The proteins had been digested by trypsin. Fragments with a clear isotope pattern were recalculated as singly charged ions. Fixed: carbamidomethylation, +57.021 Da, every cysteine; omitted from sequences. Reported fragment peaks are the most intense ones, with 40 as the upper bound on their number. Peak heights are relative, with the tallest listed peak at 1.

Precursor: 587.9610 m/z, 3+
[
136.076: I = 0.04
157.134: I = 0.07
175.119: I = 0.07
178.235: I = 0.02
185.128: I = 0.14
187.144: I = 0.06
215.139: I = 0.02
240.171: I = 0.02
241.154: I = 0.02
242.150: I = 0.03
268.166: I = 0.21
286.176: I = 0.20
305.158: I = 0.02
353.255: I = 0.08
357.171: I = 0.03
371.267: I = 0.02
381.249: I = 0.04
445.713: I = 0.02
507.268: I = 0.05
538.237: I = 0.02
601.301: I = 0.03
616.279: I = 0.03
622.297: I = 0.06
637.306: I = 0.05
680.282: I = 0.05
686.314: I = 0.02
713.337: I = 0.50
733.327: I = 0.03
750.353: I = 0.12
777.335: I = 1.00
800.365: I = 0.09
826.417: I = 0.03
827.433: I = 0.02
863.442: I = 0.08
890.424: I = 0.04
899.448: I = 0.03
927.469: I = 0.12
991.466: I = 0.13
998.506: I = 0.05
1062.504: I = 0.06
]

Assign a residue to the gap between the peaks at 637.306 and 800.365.
The gap is 163.059, which matches tyrosine (Y), residue mass 163.063.

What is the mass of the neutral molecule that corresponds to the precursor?
The neutral mass is 1760.861 Da, from (m/z − 1.00728) × 3.

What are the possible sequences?
TNHQGVYVLQDNAFR 99%

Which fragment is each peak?
- 750.353: y6
- 800.365: b7
- 863.442: y7
- 175.119: y1
- 622.297: y5
- 637.306: b6
- 507.268: y4
- 136.076: immonium Y
- 733.327: y6-NH3
- 538.237: b5
- 305.158: y2-NH3